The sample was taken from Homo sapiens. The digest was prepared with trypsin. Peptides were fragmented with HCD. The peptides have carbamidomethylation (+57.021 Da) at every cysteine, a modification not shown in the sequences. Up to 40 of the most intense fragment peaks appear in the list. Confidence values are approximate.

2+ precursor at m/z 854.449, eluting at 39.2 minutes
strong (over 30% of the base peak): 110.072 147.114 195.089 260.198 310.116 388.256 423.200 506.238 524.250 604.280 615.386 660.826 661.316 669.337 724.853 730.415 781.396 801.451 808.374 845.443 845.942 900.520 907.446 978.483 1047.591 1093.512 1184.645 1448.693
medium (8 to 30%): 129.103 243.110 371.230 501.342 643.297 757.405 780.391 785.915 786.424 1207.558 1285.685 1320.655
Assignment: HGDLTHFVAN(deam)NLQLK, 95%
PTMs: deamidation on N10 | Molecular formula: C76H118N22O23 | Calculated mass: 1706.8740 Da | Share of listed intensity explained: 94% | Bond coverage: 14 of 14 | Protein: BLOC-1-related complex subunit 6 (BORCS6, Q96GS4) | Taxon: Homo sapiens | Neutral mass: 1706.883 Da | Stretches of unproven order: none
Ions assigned: {"147.11": "y1", "260.20": "y2", "388.26": "y3", "501.34": "y4", "615.39": "y5", "730.42": "y6", "801.45": "y7", "900.52": "y8", "1047.59": "y9", "1184.65": "y10", "1285.69": "y11", "757.41": "y13^2", "785.92": "y14^2", "195.09": "b2", "310.12": "b3", "423.20": "b4", "524.25": "b5", "661.32": "b6", "808.37": "b7", "907.45": "b8", "978.48": "b9", "1093.51": "b10", "1207.56": "b11", "604.28": "b11^2", "1320.66": "b12", "660.83": "b12^2", "1448.69": "b13", "724.85": "b13^2", "781.40": "b14^2", "129.10": "y1-H2O", "371.23": "y3-NH3", "506.24": "b5-H2O", "643.30": "b6-H2O", "845.44": "prec-H2O^2", "845.94": "prec-NH3^2", "110.07": "immonium H"}